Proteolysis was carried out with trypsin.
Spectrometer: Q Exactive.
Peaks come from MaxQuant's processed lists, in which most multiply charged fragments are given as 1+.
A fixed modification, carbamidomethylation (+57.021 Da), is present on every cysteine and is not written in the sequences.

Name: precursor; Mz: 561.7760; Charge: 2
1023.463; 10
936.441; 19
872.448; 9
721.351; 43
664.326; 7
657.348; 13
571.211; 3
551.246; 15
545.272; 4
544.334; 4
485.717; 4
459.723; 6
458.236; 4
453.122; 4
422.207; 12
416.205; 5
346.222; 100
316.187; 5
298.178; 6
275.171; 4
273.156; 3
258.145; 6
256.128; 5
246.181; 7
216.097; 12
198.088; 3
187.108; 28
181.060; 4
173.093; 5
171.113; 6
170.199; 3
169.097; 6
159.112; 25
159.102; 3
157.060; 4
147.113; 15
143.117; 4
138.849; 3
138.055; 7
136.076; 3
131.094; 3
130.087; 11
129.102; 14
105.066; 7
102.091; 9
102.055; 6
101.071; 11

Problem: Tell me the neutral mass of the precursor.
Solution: 1121.537 Da [(m/z − 1.00728) × 2].

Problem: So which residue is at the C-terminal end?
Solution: It is lysine (K).

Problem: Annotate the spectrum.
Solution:
  101.071 Q immonium
  102.055 E immonium
  129.102 y1-H2O
  130.087 y1-NH3
  143.117 int(GL-CO)
  147.113 y1
  159.112 a2
  169.097 b2-H2O
  171.113 int(GL)
  187.108 b2
  198.088 int(SQ-H2O)
  216.097 int(SQ)
  256.128 b3-H2O
  258.145 y2-NH3
  275.171 y2
  416.205 y7-H2O^2+
  422.207 y3
  459.723 y8-H2O^2+
  551.246 y4
  664.326 y5
  721.351 y6
  872.448 y8-CH4SO
  936.441 y8
  1023.463 y9

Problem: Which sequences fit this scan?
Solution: VSSQGLEM(ox)QK
Match confidence: very high

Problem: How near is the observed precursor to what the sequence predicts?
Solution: Against the calculated m/z of 561.7766, the error is -1.1 ppm.

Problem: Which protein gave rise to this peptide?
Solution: AHNAK nucleoprotein (ahnak, F1QZ50), residues 6205 to 6214.

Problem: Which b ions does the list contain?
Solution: b2.